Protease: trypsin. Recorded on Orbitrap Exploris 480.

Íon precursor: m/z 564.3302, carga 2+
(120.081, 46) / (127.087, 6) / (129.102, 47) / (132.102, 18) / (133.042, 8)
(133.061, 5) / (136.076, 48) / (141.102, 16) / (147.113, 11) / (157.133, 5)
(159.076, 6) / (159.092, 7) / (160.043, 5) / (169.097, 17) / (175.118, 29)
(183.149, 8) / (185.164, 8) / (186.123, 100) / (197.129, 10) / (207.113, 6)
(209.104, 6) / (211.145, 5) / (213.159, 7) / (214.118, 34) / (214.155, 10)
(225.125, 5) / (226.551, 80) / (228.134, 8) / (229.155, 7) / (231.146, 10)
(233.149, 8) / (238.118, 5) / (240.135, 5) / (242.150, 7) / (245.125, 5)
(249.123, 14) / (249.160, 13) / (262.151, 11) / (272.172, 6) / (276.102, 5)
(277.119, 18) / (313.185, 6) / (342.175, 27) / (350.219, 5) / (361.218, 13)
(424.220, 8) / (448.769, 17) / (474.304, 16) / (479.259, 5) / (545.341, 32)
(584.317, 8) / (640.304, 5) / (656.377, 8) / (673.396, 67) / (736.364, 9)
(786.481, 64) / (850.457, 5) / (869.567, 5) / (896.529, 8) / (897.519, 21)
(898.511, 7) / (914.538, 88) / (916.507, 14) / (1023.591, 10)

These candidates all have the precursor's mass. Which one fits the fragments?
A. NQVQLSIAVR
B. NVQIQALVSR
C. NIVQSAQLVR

Answer: B, NVQIQALVSR. The number of matched b and y ions is 4 for A, 10 for B and 3 for C.

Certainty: 99%
Annotation:
y1	175.12
internal LV-CO	185.16
a2	186.12
internal LV	213.16
b2	214.12
internal QI-CO	214.16
internal VQ	228.13
internal QI	242.15
y2-NH3	245.13
y2	262.15
internal IQA	313.19
b3	342.18
y3	361.22
y8-H2O^2+	448.77
y4	474.30
y5	545.34
y6-NH3	656.38
y6	673.40
y7	786.48
y8-H2O	896.53
y8-NH3	897.52
y8	914.54